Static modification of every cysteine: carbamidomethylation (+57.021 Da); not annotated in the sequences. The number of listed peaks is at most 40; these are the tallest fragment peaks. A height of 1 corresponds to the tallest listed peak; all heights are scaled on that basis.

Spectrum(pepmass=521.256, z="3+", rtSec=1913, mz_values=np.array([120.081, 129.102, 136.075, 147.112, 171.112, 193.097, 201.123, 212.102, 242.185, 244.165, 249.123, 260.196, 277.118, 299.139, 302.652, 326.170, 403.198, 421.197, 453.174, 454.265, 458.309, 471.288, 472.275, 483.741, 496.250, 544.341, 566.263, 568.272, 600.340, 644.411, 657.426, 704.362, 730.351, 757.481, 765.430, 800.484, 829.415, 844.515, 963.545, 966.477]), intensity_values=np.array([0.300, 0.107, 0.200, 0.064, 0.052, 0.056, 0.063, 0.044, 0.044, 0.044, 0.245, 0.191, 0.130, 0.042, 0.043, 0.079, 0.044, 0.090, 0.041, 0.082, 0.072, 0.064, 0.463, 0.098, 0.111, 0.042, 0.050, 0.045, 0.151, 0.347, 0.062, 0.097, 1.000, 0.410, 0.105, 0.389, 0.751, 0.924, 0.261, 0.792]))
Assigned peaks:
496.250,y4
730.351,y6
829.415,y7
966.477,y8
483.741,y8^2
568.272,b10-H2O^2
171.112,a2
212.102,internal PN
421.197,internal PWH
120.081,Imm-F
136.075,Imm-Y
Ranking:
  TPNPWHVSFSYAR (prob. 0.90)
PTMs: none; Calculated monoisotopic mass: 1560.7474 Da; Share of listed intensity explained: 42%; Cleavages seen: 4 of 12; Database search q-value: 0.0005; Measured neutral mass: 1560.746 Da

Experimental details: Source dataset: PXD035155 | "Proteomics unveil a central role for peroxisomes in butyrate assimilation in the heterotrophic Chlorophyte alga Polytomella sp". The analysed material came from Polytomella sp. SAG 198.80. Protease used: trypsin. Instrument for these spectra: Q Exactive HF.